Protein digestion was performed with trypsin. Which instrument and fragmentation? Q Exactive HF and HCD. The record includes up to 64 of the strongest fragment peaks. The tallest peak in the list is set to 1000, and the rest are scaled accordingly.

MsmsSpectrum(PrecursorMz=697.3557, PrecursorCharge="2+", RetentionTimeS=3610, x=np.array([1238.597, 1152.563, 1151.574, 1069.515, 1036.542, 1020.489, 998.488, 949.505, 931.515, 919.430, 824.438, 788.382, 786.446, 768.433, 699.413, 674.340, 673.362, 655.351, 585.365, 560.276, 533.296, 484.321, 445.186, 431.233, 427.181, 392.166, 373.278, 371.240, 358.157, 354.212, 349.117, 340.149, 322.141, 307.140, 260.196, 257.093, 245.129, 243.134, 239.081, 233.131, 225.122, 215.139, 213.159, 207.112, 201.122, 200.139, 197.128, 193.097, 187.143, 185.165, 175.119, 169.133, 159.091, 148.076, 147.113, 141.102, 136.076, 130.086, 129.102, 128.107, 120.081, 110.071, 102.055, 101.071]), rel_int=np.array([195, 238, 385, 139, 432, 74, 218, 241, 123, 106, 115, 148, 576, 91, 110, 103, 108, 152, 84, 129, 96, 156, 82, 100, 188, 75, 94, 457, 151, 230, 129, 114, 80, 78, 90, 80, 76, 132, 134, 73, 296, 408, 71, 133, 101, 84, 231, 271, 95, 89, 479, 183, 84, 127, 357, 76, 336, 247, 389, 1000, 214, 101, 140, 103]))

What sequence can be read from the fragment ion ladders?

The neutral mass calculated from the precursor m/z 697.3557 and charge 2+ is 1392.697 Da.

The y series goes from the C-terminus, and its starting value is water plus a proton (19.018):
y1 175.119: +156.101 = R
y3 371.240: +196.121 = a gap that could be P + V
y4 484.321: +113.081 = L/I
y5 585.365: +101.044 = T
y6 699.413: +114.048 = N
y7 786.446: +87.033 = S
y8 949.505: +163.059 = Y
y9 1036.542: +87.037 = S
y10 1151.574: +115.032 = D
y11 1238.597: +87.023 = S
Taking the last y ion from MH+ leaves 155.11 = L/I with the terminal +42.01

b series, read from the N-terminus, starting from a proton (1.007):
b2 243.134: +242.127 = a gap that could be E + L/I, or K + N
b3 358.157: +115.023 = D

Sequence with mass gaps: (ac)-LSDSYSNTL<196.121>R. L = Leu or Ile.

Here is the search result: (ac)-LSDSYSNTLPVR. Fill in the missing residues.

PV weighs 196.121, for the gap of 196.121.
Total: 1392.689 Da calculated, 1392.697 Da from the precursor.

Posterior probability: 85%
Peak assignments: 175.119: y1; 371.240: y3; 484.321: y4; 585.365: y5; 699.413: y6; 786.446: y7; 949.505: y8; 1036.542: y9; 1151.574: y10; 1238.597: y11; 243.134: b2; 358.157: b3; 354.212: y3-NH3; 768.433: y7-H2O; 225.122: b2-H2O; 340.149: b3-H2O; 427.181: b4-H2O; 128.107: a1; 215.139: a2; 169.133: int. PV-CO; 197.128: int. PV; 136.076: immonium Y